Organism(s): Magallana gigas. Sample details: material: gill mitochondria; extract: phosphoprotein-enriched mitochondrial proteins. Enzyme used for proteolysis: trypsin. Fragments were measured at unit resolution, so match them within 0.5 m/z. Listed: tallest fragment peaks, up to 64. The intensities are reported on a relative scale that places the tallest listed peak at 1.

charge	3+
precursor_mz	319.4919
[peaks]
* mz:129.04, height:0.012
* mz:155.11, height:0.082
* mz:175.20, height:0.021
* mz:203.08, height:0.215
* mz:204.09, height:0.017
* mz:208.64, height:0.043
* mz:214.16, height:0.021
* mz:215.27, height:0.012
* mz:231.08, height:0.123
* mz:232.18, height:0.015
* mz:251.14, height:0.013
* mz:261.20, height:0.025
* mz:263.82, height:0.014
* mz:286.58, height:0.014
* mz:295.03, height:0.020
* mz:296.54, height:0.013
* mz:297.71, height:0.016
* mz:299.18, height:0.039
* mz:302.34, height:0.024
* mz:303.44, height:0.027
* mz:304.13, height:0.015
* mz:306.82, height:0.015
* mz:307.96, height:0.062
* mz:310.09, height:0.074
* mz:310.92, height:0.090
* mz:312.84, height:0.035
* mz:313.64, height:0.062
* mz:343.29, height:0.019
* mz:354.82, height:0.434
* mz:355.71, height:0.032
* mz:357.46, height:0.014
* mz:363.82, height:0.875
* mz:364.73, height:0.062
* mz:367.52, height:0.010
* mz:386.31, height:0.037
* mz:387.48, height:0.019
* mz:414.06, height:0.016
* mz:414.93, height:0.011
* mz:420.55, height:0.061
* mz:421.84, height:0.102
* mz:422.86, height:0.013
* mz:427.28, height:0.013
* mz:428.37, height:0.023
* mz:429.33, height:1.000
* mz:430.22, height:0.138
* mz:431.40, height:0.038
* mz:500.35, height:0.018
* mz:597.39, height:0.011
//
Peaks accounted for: 429.33 y(7)^2; 363.82 y(6)^2; 354.82 y(6)-18^2; 203.08 a(2); 231.08 b(2); 313.64 precursor-18^3; 299.18 y(5)^2; 175.20 y(1)
Candidates, best first:
1. VMEAVHDR: 99%
Calculated mass: 955.4546 Da | Mass error: -0.7 ppm | Matched intensity: 68% | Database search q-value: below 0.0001